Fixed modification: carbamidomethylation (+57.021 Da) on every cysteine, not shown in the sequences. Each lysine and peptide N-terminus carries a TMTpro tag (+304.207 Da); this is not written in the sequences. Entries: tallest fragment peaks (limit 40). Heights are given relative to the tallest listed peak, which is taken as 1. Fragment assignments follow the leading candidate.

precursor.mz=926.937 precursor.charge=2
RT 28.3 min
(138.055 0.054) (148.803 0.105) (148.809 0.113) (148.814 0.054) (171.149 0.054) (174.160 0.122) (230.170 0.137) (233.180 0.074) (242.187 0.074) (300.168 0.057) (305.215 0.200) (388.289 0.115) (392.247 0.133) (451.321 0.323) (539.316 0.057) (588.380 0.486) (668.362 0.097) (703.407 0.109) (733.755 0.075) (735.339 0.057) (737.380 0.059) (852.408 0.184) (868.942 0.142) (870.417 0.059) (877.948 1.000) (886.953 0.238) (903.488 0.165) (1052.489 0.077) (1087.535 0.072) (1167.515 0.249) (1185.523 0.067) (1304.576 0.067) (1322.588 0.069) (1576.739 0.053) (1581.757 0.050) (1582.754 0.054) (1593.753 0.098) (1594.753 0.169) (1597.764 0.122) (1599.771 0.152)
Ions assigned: y1 +K = 451.321 | y2 +H = 588.380 | y3 +D = 703.407 | y5 +AE = 903.488 | y7 +S(ph)D = 1185.523 | b1 +S = 392.247 | b2 +F = 539.316 | b3 +E = 668.362 | y7-98 = 1087.535 | b4-98 = 737.380 | b5-98 = 852.408 | b7-98 = 1052.489 | b8-98 = 1167.515 | b9-98 = 1304.576 | prec-98(2+) = 877.948 | tag ion = 305.215
Peptide call: SFES(ph)DAEDHK
How sure: 0.99
Modified residues: phosphorylation on S4
Calculated mass: 1851.8537 Da
Explained intensity: 59%
Bond coverage: 7 of 9
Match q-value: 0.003
Source protein: Isoform 3 of Neuronal cell adhesion molecule (Nrcam, Q810U4-3)
Species: Mus musculus

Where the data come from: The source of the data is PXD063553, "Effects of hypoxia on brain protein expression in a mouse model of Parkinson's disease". Sample from Mus musculus. Recorded for this sample: strain: C57BL/6J; material: substantia nigra; extract: phosphopeptide enrichment (Fe-NTA); method: TMTpro multiplex, Orbitrap LC-MS/MS; mixed conditions: alpha-synuclein monomer or preformed fibril injection, normoxia (21% oxygen) or hypoxia (11% oxygen). Enzyme used for proteolysis: trypsin. Fragmentation used: HCD.